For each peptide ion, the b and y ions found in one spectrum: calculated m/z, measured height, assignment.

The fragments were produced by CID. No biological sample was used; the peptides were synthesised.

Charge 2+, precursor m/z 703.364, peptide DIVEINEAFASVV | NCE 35
217.155[4] y2
229.118[8] b2
304.187[5] y3
328.187[22] b3
375.224[12] y4
457.229[33] b4
522.292[24] y5
570.313[73] b5
593.329[19] y6
684.356[28] b6
722.372[11] y7
813.399[20] b7
836.415[100] y8
884.436[25] b8
949.499[14] y9
1031.504[25] b9
1078.542[22] y10
1102.542[24] b10
1177.610[2] y11
1189.573[27] b11
1288.642[2] b12

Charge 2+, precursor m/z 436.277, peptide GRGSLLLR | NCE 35
175.119[55] y1
214.130[13] b2
236.137[1] b5++
257.689[1] y4++
271.151[16] b3
288.203[10] y2
292.679[1] b6++
301.205[1] y5++
349.221[1] b7++
358.183[2] b4
401.287[15] y3
407.767[9] y7++
471.267[10] b5
514.371[11] y4
584.352[70] b6
601.403[14] y5
658.425[89] y6
697.436[100] b7
814.526[1] y7

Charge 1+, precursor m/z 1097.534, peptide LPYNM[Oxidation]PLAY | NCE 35
366.202[1] y3
374.207[3] b3
463.255[31] y4
488.250[12] b4
610.291[11] y5
635.286[100] b5
724.333[10] y6
732.339[15] b6
845.423[36] b7
887.397[7] y7
916.460[99] b8
984.450[25] y8

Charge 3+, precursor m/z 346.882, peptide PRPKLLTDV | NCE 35
118.086[3] y1
127.584[1] b2++
233.113[2] y2
240.158[1] b4++
254.161[2] b2
296.700[1] b5++
334.161[1] y3
353.242[1] b6++
393.242[1] y7++
403.766[5] b7++
447.245[1] y4
461.279[100] b8++
471.293[1] y8++
479.309[1] b4
560.329[1] y5
592.393[1] b5
688.424[1] y6
705.477[1] b6
785.477[1] y7
806.525[1] b7

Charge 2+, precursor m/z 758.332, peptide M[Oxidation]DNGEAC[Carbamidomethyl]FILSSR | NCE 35
262.151[11] y2
263.070[7] b2
349.183[57] y3
377.113[8] b3
434.134[5] b4
462.267[100] y4
477.247[1] y8++
541.769[1] y9++
563.177[20] b5
570.279[3] y10++
575.351[36] y5
627.301[7] y11++
634.214[9] b6
684.814[1] y12++
722.420[35] y6
794.244[4] b7
882.450[56] y7
941.313[8] b8
953.487[77] y8
1054.397[34] b9
1082.530[14] y9
1139.551[43] y10
1167.481[35] b10
1253.594[14] y11
1254.513[13] b11
1341.545[2] b12
1368.621[3] y12

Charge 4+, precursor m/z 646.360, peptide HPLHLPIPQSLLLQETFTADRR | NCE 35
200.120[1] b5+++
223.627[1] y3++
232.471[1] b6+++
235.119[2] b2
243.135[2] b4++
259.146[1] y4++
270.166[1] b7+++
289.487[1] y7+++
302.517[1] b8+++
331.220[4] y2
332.502[1] y8+++
345.203[1] b9+++
348.203[9] b3
374.214[1] b10+++
375.188[1] y9+++
383.204[1] y6++
404.745[14] b7++
433.728[1] y7++
446.247[2] y3
449.603[1] b12+++
450.577[3] y11+++
453.271[2] b8++
485.262[4] b4
487.298[2] b13+++
488.272[3] y12+++
498.249[2] y8++
517.283[5] y13+++
517.284[5] y4
517.301[5] b9++
529.984[5] b14+++
560.817[7] b10++
562.278[2] y9++
592.320[100] y15+++
598.346[17] b5
606.681[2] b16+++
617.359[13] b11++
618.332[25] y5
618.820[25] y10++
630.014[6] y16+++
655.703[1] b17+++
662.365[4] y17+++
673.901[6] b12++
675.362[8] y11++
689.386[1] b18+++
713.065[1] b19+++
730.443[4] b13++
731.904[5] y12++
745.746[4] y19+++
751.407[1] b20+++
765.400[2] y6
775.420[14] y13++
783.441[3] y20+++
794.472[3] b14++
803.441[3] b21+++
808.483[22] b7
815.792[16] y21+++
839.450[9] y14++
858.993[3] b15++
866.448[2] y7
887.976[75] y15++
905.536[1] b8
909.517[2] b16++
944.518[3] y16++
993.044[12] y17++
1049.586[2] y18++
1069.094[1] b19++
1118.116[2] y19++
1120.626[1] b10
1123.549[1] y9
1126.607[5] b20++
1174.658[1] y20++
1204.658[1] b21++
1587.937[1] b14

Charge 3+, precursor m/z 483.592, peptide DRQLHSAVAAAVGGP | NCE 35
173.092[8] y2
230.114[12] y3
257.143[1] b4++
272.135[1] b2
325.672[1] b5++
329.182[4] y4
369.188[1] b6++
404.707[1] b7++
454.241[1] b8++
513.278[1] b4
525.278[6] b10++
525.291[6] y12++
542.293[1] y7
560.797[27] b11++
610.331[55] b12++
638.841[35] b13++
650.337[1] b5
667.352[100] b14++
667.370[100] y14++
737.369[1] b6
799.431[3] y10
808.406[1] b7
907.474[1] b8
978.512[1] b9
1049.549[1] b10
1049.574[1] y12
1120.586[1] b11

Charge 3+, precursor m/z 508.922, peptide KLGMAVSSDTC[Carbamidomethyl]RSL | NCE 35
150.108[1] b3++
188.121[1] y3++
219.134[7] y2
242.186[3] b2
251.146[1] b5++
268.136[7] y4++
299.208[1] b3
300.681[11] b6++
318.660[19] y5++
344.197[18] b7++
375.235[15] y3
376.174[16] y6++
387.713[5] b8++
419.690[27] y7++
430.248[11] b4
445.226[72] b9++
463.206[34] y8++
495.750[51] b10++
501.285[22] b5
512.740[1] y9++
535.266[52] y4
548.259[5] y10++
575.765[8] b11++
600.354[73] b6
636.313[40] y5
642.290[5] y12++
653.816[49] b12++
687.386[36] b7
697.332[100] b13++
698.832[40] y13++
751.340[18] y6
774.418[20] b8
838.372[8] y7
889.445[15] b9
925.404[6] y8
990.492[2] b10
1024.473[1] y9
1150.523[1] b11

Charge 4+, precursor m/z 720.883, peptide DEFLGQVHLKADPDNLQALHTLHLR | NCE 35
213.135[1] y3++
213.803[1] y5+++
245.077[32] b2
288.203[1] y2
297.184[1] y7+++
320.200[1] y5++
363.549[1] y9+++
388.730[2] y6++
392.145[42] b3
401.244[1] y10+++
413.556[1] b11+++
425.262[4] y3
439.258[1] y11+++
445.272[1] y7++
463.722[1] b8++
477.600[3] y12+++
480.791[1] y8++
484.249[1] b13+++
505.229[13] b4
509.951[14] y13+++
520.264[1] b9++
522.591[1] b14+++
538.346[4] y4
544.820[2] y9++
560.606[1] b15+++
562.251[2] b5
571.973[1] y15+++
584.311[2] b10++
598.300[2] b16+++
601.362[2] y10++
614.671[5] y16+++
619.830[4] b11++
639.394[8] y5
652.366[13] y17+++
658.383[16] y11++
664.666[4] b18+++
677.344[25] b12++
690.309[3] b6
698.052[30] y18+++
702.360[11] b19+++
715.897[1] y12++
748.047[3] b20+++
764.423[100] y13++
773.761[26] y20+++
776.453[12] y6
781.729[6] b21+++
783.383[4] b14++
789.378[6] b7
821.937[12] y14++
840.405[5] b15++
857.455[24] y15++
865.110[4] b23+++
889.537[5] y7
896.947[2] b16++
902.805[2] b24+++
921.503[11] y16++
922.500[5] y24+++
926.437[12] b8
960.574[5] y8
960.976[5] b17++
978.045[4] y17++
996.495[3] b18++
1039.521[4] b9
1046.574[3] y18++
1053.037[2] b19++
1088.632[2] y9
1096.108[1] y19++
1121.566[1] b20++
1160.138[1] y20++
1167.616[1] b10
1188.648[1] y21++
1201.716[1] y10
1228.632[1] b22++
1238.653[1] b11
1297.161[1] b23++
1315.759[1] y11
1318.725[1] y23++
1353.680[2] b12
1353.703[2] b24++
1450.733[1] b13
1527.839[1] y13
1713.903[1] y15